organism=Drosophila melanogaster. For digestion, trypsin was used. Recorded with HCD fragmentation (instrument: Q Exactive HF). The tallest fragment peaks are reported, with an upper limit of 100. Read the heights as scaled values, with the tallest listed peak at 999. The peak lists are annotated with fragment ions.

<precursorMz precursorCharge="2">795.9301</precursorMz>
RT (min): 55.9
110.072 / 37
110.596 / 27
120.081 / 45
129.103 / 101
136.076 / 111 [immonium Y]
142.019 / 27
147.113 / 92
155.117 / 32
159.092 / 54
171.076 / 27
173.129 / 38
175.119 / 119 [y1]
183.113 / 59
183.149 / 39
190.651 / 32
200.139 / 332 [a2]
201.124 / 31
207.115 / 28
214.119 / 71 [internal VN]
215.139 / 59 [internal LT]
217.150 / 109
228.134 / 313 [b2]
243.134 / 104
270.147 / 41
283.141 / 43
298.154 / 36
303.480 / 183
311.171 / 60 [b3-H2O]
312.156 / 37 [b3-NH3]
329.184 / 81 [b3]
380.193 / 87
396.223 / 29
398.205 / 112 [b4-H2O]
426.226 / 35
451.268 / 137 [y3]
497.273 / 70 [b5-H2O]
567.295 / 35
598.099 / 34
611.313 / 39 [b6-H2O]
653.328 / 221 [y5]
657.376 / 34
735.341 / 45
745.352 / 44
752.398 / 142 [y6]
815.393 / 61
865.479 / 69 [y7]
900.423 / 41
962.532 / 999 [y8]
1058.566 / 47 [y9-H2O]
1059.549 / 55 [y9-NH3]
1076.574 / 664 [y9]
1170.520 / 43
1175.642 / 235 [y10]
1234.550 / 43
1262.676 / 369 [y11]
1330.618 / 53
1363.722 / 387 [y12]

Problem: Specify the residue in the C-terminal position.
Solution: Arginine, R.

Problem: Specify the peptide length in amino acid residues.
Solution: It contains 14 residues.

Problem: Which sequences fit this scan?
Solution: NLTSVNPLVSDYIR
Estimated confidence: 99%

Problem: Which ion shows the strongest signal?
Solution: m/z 962.532 is identified as y8, representing the last 8 residues (PLVSDYIR), charge 1+.

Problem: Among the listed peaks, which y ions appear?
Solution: y1, y3, y5, y6, y7, y8, y9, y10, y11 and y12.

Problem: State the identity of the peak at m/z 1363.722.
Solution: Ion y12 is the peak at m/z 1363.722: the last 12 residues (TSVNPLVSDYIR), charge 1+.